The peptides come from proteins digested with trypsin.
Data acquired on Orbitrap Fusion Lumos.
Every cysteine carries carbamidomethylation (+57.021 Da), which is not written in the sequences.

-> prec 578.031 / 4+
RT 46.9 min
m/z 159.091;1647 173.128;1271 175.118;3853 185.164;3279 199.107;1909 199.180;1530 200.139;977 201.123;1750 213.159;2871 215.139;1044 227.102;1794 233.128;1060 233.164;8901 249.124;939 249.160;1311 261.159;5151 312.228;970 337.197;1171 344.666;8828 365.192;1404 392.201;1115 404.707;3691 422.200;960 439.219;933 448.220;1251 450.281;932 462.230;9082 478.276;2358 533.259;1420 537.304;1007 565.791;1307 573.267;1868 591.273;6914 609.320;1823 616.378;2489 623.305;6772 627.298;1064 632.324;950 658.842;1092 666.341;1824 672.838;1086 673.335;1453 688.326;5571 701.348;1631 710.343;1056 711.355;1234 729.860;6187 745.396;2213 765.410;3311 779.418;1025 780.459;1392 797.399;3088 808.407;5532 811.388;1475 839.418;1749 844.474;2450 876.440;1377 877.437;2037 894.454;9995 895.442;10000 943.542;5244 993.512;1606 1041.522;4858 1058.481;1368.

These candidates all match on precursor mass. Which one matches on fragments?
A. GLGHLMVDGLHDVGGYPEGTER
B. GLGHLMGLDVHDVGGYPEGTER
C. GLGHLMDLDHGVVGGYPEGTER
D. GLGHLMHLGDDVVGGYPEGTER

B = GLGHLMGLDVHDVGGYPEGTER. Matched b and y ions by option: 15 for A, 18 for B, 13 for C and 13 for D.

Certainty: 0.99
Fragment matches: b9 (894.454) | y4 (462.230) | y6(2+) (344.666) | y5 (591.273) | b12(2+) (623.305) | b15(2+) (729.860) | y6 (688.326) | y1 (175.118) | b5 (478.276) | int(PE-CO) (199.107) | y5-H2O (573.267) | b7 (666.341) | b6 (609.320) | int(PE) (227.102) | b14(2+) (701.348) | b10 (993.512) | b16(2+) (811.388) | b13(2+) isotope (673.335) | b4 (365.192) | b9-H2O (876.440) | b11(2+) (565.791) | a4 (337.197) | b13(2+) (672.838) | b8 (779.418) | a3 (200.139) | a5 (450.281)